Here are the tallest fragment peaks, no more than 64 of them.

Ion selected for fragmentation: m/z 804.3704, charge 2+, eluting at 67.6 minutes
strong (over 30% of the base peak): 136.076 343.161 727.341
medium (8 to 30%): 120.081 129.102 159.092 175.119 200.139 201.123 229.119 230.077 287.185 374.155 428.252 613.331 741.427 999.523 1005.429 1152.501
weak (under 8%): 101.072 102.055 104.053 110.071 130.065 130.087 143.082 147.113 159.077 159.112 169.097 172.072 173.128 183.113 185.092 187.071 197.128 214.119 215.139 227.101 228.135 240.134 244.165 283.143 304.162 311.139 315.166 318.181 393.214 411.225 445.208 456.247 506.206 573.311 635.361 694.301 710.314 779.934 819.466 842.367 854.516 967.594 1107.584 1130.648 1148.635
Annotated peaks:
mz,ion
175.119,y1 +R
304.162,y2 +E
727.341,y5 +PYY
842.367,y6 +D
1005.429,y7 +Y
1152.501,y8 +F
229.119,b2 +ID
343.161,b3 +N
456.247,b4 +I
710.314,y5-NH3
201.123,a2
315.166,a3
428.252,a4
200.139,internal-NI-CO
228.135,internal-NI
230.077,internal-DN
283.143,internal-FY-CO
311.139,internal-FY
102.055,immonium E
120.081,immonium F
136.076,immonium Y
Peptide: IDNIFYDPYYER
ID confidence: very high
Other contenders: none close
Molecular formula: C76H102N16O23 | Intensity explained: 56% | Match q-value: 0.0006 | Neutral mass: 1606.726 Da | Residues whose order the peaks leave open: I1-D2, P8-Y10

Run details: The biological source of the sample is Drosophila melanogaster. Protease: trypsin. Fragment spectra were generated by HCD and measured on Q Exactive.